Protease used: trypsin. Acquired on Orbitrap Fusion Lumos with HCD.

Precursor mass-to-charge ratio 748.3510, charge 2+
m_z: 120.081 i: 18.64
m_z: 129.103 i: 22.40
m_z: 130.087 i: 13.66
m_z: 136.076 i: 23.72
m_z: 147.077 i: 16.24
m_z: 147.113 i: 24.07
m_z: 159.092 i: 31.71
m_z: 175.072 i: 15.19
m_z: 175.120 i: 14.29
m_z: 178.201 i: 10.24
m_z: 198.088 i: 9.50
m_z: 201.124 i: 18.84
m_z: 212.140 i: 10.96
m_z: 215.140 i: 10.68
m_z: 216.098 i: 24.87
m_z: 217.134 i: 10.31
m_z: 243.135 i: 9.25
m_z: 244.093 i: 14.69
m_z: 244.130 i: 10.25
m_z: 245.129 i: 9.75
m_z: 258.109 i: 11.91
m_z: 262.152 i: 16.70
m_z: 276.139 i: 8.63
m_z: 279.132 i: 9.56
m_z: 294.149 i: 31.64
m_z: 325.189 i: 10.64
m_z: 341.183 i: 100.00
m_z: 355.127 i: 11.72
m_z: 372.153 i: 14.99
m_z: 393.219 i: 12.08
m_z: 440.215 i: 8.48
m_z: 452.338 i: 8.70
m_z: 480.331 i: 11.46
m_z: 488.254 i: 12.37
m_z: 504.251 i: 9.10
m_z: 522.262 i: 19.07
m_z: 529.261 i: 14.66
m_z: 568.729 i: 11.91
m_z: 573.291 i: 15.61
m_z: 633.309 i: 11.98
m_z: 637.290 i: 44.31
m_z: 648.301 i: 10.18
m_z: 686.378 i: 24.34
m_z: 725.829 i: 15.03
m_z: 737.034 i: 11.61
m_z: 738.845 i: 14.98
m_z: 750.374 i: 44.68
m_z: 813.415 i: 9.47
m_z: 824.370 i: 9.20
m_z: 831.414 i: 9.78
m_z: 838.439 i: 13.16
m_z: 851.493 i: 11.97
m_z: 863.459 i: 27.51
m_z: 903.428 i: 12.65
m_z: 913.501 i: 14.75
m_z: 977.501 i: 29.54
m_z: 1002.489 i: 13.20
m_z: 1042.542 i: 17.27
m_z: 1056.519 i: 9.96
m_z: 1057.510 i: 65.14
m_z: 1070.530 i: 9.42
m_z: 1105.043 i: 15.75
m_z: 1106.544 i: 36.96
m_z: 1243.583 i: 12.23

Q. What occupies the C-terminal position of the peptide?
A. K, that is, lysine.

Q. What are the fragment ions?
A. 129.103 y1-H2O | 130.087 y1-NH3 | 147.077 a2 | 147.113 y1 | 175.072 b2 | 244.093 b3-H2O | 276.139 y2-H2O | 294.149 y2 | 372.153 b4-H2O | 393.219 y3 | 504.251 y4-H2O | 522.262 y4 | 573.291 y5-CH4SO | 637.290 y5 | 686.378 y6-CH4SO | 750.374 y6 | 863.459 y7 | 913.501 y8-CH4SO | 977.501 y8 | 1042.542 y9-CH4SO | 1106.544 y9

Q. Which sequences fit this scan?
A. SSSQENLLDEVM(ox)K
Match confidence: 99%

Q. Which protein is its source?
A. Girdin (CCDC88A, Q3V6T2), residues 1700 to 1712.

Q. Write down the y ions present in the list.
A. y1, y2, y3, y4, y5, y6, y7, y8 and y9.